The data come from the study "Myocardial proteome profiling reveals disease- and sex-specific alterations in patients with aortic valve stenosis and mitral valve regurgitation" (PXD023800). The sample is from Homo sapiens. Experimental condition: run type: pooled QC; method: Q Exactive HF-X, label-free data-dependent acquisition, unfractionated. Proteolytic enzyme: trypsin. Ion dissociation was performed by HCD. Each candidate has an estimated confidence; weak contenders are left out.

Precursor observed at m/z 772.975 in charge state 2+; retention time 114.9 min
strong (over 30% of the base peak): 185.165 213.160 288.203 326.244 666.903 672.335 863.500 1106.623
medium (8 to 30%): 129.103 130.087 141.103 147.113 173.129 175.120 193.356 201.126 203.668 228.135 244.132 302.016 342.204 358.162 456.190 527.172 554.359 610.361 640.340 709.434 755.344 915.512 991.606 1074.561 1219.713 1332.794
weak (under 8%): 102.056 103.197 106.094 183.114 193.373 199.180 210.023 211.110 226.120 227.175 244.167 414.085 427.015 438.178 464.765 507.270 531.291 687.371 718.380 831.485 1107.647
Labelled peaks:
ion	m/z
y1	147.113
y7	709.434
y9	863.500
y10	991.606
y11	1106.623
y12	1219.713
y12(2+)	610.361
y13	1332.794
y13(2+)	666.903
b2	213.160
b3	326.244
b5	554.359
y1-H2O	129.103
y1-NH3	130.087
a2	185.165
int. II-CO	199.180
int. II	227.175
int. DK	244.132
int. ILD	342.204
Sequence: VIILDKPGPPTGPIK
Certainty: 0.99
Formula: C73H125N17O19
Theoretical neutral mass: 1543.9338 Da
Species: Homo sapiens
Observed mass: 1543.935 Da